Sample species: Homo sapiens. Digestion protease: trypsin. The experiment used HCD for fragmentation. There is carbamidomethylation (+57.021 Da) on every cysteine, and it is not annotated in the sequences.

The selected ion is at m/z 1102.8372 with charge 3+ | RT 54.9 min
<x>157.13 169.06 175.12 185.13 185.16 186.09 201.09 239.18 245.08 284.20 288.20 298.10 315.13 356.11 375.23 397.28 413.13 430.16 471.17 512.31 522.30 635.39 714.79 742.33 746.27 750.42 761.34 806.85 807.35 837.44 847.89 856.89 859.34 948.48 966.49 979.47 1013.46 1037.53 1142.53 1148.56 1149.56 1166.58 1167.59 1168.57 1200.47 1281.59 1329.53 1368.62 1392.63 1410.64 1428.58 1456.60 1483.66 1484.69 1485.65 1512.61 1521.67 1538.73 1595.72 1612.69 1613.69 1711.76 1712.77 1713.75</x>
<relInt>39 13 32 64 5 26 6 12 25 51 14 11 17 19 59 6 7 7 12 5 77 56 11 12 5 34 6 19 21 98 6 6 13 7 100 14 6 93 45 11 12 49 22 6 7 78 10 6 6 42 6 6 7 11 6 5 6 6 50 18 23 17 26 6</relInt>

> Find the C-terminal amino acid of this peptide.
R (arginine).

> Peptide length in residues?
28 residues in total.

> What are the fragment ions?
y1 = 175.12; y2 = 288.20; y3 = 375.23; y4 = 522.30; y5 = 635.39; y6 = 750.42; y7 = 837.44; y8 = 966.49; y9 = 1037.53; y10 = 1166.58; y11 = 1281.59; y12 = 1410.64; y14 = 1595.72; b5++ = 284.20; b17++ = 1013.46; y8-H2O = 948.48; y10-H2O = 1148.56; y12-H2O = 1392.63; y13-NH3 = 1521.67; y13-NH3++ = 761.34; internal AL-CO = 157.13; internal AL = 185.13; internal GQ = 186.09; internal EA = 201.09; internal ED = 245.08; internal GQE = 315.13; internal ALVL = 397.28; internal GQED = 430.16; internal PEDE = 471.17; y10-H2O 13C = 1149.56

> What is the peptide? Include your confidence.
[Acetyl]-KALVLDCHYPEDEVGQEDEAESDIFSIR
Confidence: 0.99

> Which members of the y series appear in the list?
y1, y2, y3, y4, y5, y6, y7, y8, y9, y10, y11, y12 and y14.

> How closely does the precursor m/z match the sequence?
Referenced to the computed m/z of 1102.8417, the error is -4.1 ppm.

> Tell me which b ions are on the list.
b5 and b17.

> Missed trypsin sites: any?
1 in total, after K1.